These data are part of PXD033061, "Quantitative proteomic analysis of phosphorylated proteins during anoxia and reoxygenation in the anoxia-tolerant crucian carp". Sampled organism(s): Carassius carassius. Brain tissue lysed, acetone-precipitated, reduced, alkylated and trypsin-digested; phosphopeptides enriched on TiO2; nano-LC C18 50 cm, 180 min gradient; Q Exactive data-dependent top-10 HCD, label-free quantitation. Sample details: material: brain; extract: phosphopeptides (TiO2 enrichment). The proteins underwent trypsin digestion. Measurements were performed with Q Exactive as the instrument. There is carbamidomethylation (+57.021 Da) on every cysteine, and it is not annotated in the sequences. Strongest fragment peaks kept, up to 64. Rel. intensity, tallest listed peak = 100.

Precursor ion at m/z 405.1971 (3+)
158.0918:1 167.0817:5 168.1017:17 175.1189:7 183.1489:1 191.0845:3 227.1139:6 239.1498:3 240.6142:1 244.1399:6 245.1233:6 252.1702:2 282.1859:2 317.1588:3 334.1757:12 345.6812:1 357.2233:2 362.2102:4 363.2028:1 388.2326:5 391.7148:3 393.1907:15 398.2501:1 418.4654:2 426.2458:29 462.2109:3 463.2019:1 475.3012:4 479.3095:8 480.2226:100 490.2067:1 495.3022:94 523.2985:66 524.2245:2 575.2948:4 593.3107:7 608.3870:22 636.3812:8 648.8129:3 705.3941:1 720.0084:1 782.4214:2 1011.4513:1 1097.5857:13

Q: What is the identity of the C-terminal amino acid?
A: R, that is, arginine.

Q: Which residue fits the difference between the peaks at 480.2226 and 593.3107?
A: A difference of 113.0881 is observed; it matches leucine or isoleucine (L/I), residue mass 113.0841.

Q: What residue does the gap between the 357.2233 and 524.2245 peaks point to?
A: The interval measures 167.0012 and matches serine (S) with phosphorylation, residue mass 166.9984.

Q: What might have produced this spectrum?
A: SRLS(ph)PLSMSR (prob. 0.99)

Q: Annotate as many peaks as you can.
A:
- 158.09: y1-NH3
- 175.12: y1
- 227.11: b2-NH3
- 240.61: y4(2+)
- 244.14: b2
- 245.12: y2-NH3
- 345.68: y6(2+)
- 357.22: b3
- 362.21: b7-H3PO4(2+)
- 393.19: y3
- 426.25: b4-H3PO4
- 462.21: y4-H2O
- 463.20: y4-NH3
- 480.22: y4
- 523.30: b5-H3PO4
- 524.22: b4
- 575.29: y5-H2O
- 593.31: y5
- 636.38: b6-H3PO4

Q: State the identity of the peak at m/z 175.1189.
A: The peak at m/z 175.1189 is the ion y1, which here means the last residue (R), charge 1+.